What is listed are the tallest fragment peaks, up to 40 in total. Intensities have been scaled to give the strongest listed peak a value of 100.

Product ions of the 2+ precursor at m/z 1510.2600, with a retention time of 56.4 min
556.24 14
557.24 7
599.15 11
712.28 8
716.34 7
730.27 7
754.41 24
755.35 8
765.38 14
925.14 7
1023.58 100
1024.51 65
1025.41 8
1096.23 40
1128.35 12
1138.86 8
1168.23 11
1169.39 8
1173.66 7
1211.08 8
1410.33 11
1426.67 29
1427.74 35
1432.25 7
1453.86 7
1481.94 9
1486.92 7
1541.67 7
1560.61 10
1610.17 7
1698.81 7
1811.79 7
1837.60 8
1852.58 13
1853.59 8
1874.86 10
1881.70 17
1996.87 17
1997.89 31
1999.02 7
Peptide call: SSEEALIVPPDAVAVDC(cam)KDPGDVVPVGQR [good]
PTMs: carbamidomethylation on C17
Cleavages seen: 7 of 28
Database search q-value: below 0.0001
From protein: Integral membrane protein 2B (Itm2b, O89051)
Residues: 22-50
Protein's organism: Mus musculus
Precursor neutral mass: 3018.505 Da
Peaks accounted for: y5 (556.24), b6-H2O (599.15), b7-H2O (712.28), b7 (730.27), y7 (754.41), y7 isotope (755.35), y10 (1023.58), y10 isotope (1024.51), y21++ (1096.23), y13 (1426.67), y14 (1541.67), y18 or b18 (1881.70), y19 or b19 (1996.87)

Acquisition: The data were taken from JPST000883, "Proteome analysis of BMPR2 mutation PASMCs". The sample analysed here came from Mus musculus. Recorded for this sample: material: pulmonary artery smooth muscle cells; treatment: hypoxia. Digestion of the proteins employed trypsin. Mass spectrometer: Orbitrap Fusion ETD. MS2 resolution: low (0.5 m/z tolerance).